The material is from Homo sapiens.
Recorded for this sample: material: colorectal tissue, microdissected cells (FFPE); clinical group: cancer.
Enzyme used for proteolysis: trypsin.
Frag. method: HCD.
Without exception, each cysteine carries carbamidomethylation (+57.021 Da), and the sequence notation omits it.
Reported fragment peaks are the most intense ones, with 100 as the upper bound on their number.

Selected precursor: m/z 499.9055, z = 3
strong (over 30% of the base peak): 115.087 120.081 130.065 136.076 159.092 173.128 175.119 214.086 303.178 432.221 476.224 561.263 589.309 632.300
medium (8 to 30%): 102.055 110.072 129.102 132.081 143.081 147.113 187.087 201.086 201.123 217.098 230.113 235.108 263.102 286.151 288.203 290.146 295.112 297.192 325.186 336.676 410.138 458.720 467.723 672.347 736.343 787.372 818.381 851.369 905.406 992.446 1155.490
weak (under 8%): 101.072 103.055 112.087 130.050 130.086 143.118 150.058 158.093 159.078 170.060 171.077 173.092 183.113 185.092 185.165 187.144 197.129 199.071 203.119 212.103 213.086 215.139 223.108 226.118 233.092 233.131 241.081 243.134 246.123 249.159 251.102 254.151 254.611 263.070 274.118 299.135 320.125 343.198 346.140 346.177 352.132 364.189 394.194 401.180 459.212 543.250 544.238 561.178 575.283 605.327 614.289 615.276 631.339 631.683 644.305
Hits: {"AASIYSSWAEEQR": "high"}
Molecular formula: C65H96N18O23
Calculated mass: 1496.6896 Da
Precursor error: +3.4 ppm
Bonds covered: 12 of 12
From protein: Golgi-specific brefeldin A-resistance guanine nucleotide exchange factor 1 (GBF1, Q92538)
Measured neutral mass: 1496.695 Da
Order not shown by the fragments: none
Labelled peaks: imm(Q) = 101.07, imm(E) = 102.06, imm(R-NH3) = 112.09, a2 = 115.09, imm(Y) = 136.08, b2 = 143.08, y1-NH3 = 158.09, internal-AS = 159.08, imm(W) = 159.09, internal-AE-CO = 173.09, internal-SI-CO = 173.13, y1 = 175.12, internal-SI-H2O = 183.11, internal-AE = 201.09, internal-SI = 201.12, b3-H2O = 212.10, internal-YS-CO = 223.11, b3 = 230.11, internal-YS-H2O = 233.09, internal-SW-CO = 246.12, internal-YS = 251.10, internal-SW = 274.12, y2-NH3 = 286.15, y2 = 303.18, b4-H2O = 325.19, b4 = 343.20, internal-SIY-H2O = 346.18, internal-SIY = 364.19, y6-NH3++ = 401.18, y3 = 432.22, y12+++ = 476.22, y4-H2O = 543.25, y4-NH3 = 544.24, y4 = 561.26, b6-H2O = 575.28, y5-H2O = 614.29, y5-NH3 = 615.28, y5 = 632.30, y6 = 818.38, y7 = 905.41, y8 = 992.45